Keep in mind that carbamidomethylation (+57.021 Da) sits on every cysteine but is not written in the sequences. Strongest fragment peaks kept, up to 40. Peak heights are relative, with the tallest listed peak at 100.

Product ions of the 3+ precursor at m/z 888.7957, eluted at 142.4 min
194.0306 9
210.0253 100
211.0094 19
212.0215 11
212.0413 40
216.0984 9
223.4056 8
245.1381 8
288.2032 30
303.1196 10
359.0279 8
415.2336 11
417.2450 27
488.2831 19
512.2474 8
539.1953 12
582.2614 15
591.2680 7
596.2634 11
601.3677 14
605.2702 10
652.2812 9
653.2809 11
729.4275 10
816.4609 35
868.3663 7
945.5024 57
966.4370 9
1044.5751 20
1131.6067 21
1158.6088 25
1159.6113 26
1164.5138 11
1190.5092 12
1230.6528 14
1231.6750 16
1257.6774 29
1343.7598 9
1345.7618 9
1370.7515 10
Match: YSCQLNQVQSLIVSVESQLAEIR
Assignment confidence: 0.99
Alternative assignments: none
PTMs: only the fixed ones
Molecular formula: C114H190N32O39S
Bond coverage: 12 of 22
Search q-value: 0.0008
Assigned peaks:
y8: 945.50
y7: 816.46
y2: 288.20
y3: 417.25
y10: 1131.61
y9: 1044.58
y4: 488.28
y5: 601.37
b4: 539.20
y6: 729.43
b5: 652.28
y12: 1343.76

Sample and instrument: Species listed for the study: Homo sapiens and Mus musculus. Digestion protease: trypsin. Mass spectrometer: Q Exactive.